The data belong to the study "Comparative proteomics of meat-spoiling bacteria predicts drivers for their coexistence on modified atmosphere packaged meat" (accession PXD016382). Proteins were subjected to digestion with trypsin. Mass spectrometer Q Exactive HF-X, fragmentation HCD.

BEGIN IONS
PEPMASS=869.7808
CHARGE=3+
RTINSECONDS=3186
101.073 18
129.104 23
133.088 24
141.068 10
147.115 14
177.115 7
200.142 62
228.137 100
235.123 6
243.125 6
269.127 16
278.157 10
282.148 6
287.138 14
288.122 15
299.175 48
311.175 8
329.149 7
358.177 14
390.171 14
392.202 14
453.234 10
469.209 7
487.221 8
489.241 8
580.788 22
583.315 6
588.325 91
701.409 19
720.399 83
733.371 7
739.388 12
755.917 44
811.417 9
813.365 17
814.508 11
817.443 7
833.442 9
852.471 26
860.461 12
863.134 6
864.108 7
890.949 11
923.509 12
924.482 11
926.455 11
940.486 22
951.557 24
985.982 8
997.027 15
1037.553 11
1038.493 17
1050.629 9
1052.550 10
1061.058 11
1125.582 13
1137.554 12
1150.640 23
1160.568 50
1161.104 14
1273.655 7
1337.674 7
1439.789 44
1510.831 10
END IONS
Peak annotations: 453.23 (y3 +MFR) | 813.37 (y7) | 926.46 (y8 +I) | 1160.57 (y10 +PH) | 580.79 (y10^2+) | 1273.66 (y11 +I) | 833.44 (y14^2+ +TYK) | 890.95 (y15^2+ +D) | 940.49 (y16^2+ +V) | 997.03 (y17^2+ +I) | 1061.06 (y18^2+ +Q) | 1125.58 (y19^2+ +E) | 1161.10 (y20^2+ +A) | 287.14 (b3 +GTQ) | 358.18 (b4 +A) | 487.22 (b5 +E) | 1052.55 (y18-NH3^2+) | 141.07 (b2-H2O) | 269.13 (b3-H2O) | 469.21 (b5-H2O) | 864.11 (parent-NH3^3+) | 329.15 (internal QAE) | 101.07 (Q immonium)
Rank 1: GTQAEQIVDTYKIPHISTGDMFR - 99%
PTMs: none
Molecular formula: C114H179N31O37S
Calculated mass: 2606.2799 Da
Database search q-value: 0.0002
Likely co-fragmented peptide: NIAPYEVHLIPVNMK, charge 2, m/z 869.48; its peaks: 147.12 (y1) | 228.14 (b2) | 278.16 (y2) | 299.18 (b3) | 392.20 (y3) | 588.33 (y5) | 701.41 (y6) | 951.56 (y8) | 1037.55 (b9) | 1050.63 (y9) | 1150.64 (b10) | 1439.79 (y12) | 1510.83 (y13)